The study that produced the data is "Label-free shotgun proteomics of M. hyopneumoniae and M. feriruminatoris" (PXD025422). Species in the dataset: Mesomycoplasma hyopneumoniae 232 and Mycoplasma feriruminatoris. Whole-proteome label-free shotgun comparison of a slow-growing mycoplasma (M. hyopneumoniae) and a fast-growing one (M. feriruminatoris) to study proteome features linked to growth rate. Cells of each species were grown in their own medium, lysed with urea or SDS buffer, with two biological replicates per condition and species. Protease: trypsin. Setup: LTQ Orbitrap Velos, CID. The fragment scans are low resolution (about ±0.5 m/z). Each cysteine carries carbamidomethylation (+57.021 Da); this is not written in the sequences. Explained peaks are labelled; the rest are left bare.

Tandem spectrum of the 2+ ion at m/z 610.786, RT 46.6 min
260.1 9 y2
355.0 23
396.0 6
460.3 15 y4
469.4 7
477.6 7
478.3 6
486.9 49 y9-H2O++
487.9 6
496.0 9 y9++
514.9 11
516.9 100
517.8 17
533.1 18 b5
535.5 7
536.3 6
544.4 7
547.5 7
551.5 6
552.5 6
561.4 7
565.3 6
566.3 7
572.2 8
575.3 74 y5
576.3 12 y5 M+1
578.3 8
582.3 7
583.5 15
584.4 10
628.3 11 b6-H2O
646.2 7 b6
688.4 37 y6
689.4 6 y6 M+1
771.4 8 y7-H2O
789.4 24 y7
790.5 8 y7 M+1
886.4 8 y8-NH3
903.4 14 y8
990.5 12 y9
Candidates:
#1 DDSNTIDAEIK (0.99)
Elemental formula: C49H81N13O23
Monoisotopic mass: 1219.5568 Da
Taxon: Mesomycoplasma hyopneumoniae
Cleavage: one end was not made by the enzyme